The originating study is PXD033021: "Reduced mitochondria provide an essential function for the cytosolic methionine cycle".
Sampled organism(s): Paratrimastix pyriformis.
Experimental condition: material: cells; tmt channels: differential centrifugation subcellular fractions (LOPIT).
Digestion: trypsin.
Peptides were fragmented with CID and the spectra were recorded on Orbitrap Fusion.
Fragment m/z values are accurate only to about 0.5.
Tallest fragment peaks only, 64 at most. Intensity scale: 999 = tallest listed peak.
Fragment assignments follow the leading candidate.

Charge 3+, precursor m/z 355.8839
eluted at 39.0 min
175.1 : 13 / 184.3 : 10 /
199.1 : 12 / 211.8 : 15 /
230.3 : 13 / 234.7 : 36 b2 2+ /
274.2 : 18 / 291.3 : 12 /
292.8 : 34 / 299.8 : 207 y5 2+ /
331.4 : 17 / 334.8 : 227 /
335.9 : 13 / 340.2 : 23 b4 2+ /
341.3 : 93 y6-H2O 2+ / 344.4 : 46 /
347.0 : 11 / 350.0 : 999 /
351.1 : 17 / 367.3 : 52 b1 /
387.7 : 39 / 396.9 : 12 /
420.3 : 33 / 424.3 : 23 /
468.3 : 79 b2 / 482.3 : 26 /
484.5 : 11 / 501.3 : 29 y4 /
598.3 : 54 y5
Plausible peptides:
1) (tmt)-HTPNLVR - 0.99
Mods: a TMT 6/10/11-plex tag on the N-terminus; Chemical formula: C44[13C]4H81N14[15N]O12; Theoretical neutral mass: 1064.6294 Da; Mass error: +0.5 ppm; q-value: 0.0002; Taxon: Paratrimastix pyriformis; Observed mass: 1064.630 Da